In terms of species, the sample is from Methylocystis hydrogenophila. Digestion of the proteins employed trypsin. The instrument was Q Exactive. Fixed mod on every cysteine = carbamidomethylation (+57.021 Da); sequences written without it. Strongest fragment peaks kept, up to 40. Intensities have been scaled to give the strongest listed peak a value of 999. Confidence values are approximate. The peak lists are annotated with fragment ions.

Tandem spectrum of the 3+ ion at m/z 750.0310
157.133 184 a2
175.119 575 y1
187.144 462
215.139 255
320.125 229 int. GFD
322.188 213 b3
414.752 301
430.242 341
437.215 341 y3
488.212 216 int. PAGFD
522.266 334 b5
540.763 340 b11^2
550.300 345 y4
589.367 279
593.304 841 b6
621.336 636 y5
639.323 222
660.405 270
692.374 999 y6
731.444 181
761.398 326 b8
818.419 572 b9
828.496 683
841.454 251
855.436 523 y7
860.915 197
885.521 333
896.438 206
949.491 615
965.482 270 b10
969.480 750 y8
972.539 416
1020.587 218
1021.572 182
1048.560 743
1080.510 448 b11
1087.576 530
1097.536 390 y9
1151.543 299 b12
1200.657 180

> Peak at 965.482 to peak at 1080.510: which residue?
The two peaks differ by 115.028; this matches aspartate (D), residue mass 115.027.

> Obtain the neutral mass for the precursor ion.
With 1.00728 as the proton mass, (m/z − 1.00728) × 3 = 2247.071 Da.

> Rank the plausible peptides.
LAHAEAPAGFDAQNYAALFDR
Estimated confidence: near certain

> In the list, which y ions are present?
y1, y3, y4, y5, y6, y7, y8 and y9.

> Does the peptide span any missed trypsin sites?
None were missed.

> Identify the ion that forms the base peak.
m/z: 692.374 | Ion: y6 | Description: the last 6 residues (AALFDR), charge 1+

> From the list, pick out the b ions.
b3, b5, b6, b8, b9, b10, b11 and b12.